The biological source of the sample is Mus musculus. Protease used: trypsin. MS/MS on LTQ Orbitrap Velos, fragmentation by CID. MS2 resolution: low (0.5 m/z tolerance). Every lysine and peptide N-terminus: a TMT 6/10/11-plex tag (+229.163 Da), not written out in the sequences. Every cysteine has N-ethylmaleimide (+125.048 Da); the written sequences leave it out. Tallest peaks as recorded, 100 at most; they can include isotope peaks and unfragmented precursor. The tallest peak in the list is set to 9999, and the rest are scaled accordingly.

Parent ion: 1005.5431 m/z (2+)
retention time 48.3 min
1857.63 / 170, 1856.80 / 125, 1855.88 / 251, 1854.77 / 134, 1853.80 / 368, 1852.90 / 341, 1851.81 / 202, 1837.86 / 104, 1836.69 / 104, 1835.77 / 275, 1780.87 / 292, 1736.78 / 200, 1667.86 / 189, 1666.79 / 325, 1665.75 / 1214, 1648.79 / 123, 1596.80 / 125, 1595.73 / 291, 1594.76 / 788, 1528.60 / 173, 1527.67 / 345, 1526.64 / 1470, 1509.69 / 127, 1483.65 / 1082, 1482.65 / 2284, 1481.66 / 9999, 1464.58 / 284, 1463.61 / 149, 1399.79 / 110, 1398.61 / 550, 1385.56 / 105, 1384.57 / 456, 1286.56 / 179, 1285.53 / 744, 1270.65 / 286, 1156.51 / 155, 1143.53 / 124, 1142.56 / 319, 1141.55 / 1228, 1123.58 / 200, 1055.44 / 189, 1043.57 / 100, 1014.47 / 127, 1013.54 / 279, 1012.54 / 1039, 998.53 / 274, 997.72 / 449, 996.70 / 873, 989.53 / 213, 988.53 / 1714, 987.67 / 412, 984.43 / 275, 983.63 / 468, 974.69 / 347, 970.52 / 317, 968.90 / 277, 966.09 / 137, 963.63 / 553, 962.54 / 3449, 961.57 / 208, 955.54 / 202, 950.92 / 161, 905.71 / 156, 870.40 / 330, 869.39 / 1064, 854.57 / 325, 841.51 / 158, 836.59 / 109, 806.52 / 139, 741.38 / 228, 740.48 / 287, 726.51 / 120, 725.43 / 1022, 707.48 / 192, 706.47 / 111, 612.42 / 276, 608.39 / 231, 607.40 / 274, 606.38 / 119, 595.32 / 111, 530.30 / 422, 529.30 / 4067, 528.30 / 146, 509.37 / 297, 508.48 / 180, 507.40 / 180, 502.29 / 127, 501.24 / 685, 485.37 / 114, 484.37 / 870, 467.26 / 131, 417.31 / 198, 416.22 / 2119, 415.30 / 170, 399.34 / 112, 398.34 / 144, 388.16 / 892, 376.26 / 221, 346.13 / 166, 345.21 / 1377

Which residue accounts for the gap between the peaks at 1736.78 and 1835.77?
gap=98.99; residue=valine (V); residue mass=99.07

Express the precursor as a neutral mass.
In daltons, 2009.072, from (m/z − 1.00728) × 2.

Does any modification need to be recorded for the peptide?
No modifications to list.

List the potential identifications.
DALPNEEGTELQPIVR
Posterior probability: 0.99
Also possible: none

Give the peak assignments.
b1+ at 345.21; a2+ at 388.16; b2+ at 416.22; b2+ iso1 at 417.31; y4+ at 484.37; y4+ iso1 at 485.37; a3+ at 501.24; b3+ at 529.30; b3+ iso1 at 530.30; y5+ at 612.42; y6+ at 725.43; y6+ iso1 at 726.51; b5+ at 740.48; y7+ at 854.57; b6+ at 869.39; b6+ iso1 at 870.40; y8+ at 955.54; a7+ at 970.52; precursor-H2O++ at 996.70; y9+ at 1012.54; y9+ iso1 at 1013.54; b8+ at 1055.44; y10+ at 1141.55; y10+ iso1 at 1142.56; b9+ at 1156.51; y11+ at 1270.65; b10+ at 1285.53; b10+ iso1 at 1286.56; y12+ at 1384.57; y12+ iso1 at 1385.56; b11+ at 1398.61; b11+ iso1 at 1399.79; y13-NH3+ at 1464.58; y13+ at 1481.66; y13+ iso1 at 1482.65; b12+ at 1526.64; b12+ iso1 at 1527.67; y14+ at 1594.76; y15+ at 1665.75; y15+ iso1 at 1666.79; b14+ at 1736.78; b15+ at 1835.77; b15+ iso1 at 1836.69